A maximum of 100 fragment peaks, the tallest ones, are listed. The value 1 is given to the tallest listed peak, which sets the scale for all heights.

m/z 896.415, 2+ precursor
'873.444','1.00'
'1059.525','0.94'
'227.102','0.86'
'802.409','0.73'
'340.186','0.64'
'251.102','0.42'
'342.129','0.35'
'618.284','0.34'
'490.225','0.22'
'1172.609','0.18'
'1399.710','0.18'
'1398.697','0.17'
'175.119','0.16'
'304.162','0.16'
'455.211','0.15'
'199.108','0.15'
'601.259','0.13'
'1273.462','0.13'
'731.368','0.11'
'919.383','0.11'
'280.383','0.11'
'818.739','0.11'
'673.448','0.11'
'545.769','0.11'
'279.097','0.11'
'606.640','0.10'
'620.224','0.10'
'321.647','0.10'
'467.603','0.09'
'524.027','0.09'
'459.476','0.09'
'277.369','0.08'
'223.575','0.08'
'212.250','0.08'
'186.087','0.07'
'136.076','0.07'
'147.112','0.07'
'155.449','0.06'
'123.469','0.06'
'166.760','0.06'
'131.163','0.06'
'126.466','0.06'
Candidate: DYDPELWAAIQGEER (99%)
Modifications: none; Theoretical neutral mass: 1790.8111 Da; Bonds covered: 11 of 14; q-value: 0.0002; Source protein: Serine hydroxymethyltransferase (glyA, A0A2K8UBH2); Organism: Candidatus Thiodictyon; Order not shown by the fragments: D1-Y2, P4-E5, G12-E13
Peak labels: 136.076 (imm(Y)) | 175.119 (y1) | 186.087 (internal QG) | 199.108 (internal PE-CO) | 227.102 (internal PE) | 251.102 (a2) | 279.097 (b2) | 304.162 (y2) | 340.186 (internal PEL) | 342.129 (internal DPE) | 455.211 (internal DPEL) | 490.225 (y4) | 601.259 (y5-NH3) | 618.284 (y5) | 620.224 (b5) | 731.368 (y6) | 802.409 (y7) | 873.444 (y8) | 919.383 (b7) | 1059.525 (y9) | 1172.609 (y10) | 1398.697 (y12) | 1399.710 (y12 isotope)

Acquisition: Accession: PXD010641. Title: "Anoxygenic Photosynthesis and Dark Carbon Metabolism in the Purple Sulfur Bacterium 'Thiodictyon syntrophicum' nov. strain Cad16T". The sample under study is from Candidatus Thiodictyon syntrophicum str. Cad16. Experimental condition: strain: Cad16T; genome: GCA_002813775.1; material: cells from in situ dialysis bag culture; medium: autotrophic Pfennig's medium II; setting: Lake Cadagno chemocline, in situ. Proteins were cut into peptides with trypsin. How were the spectra acquired? On Q Exactive, using HCD.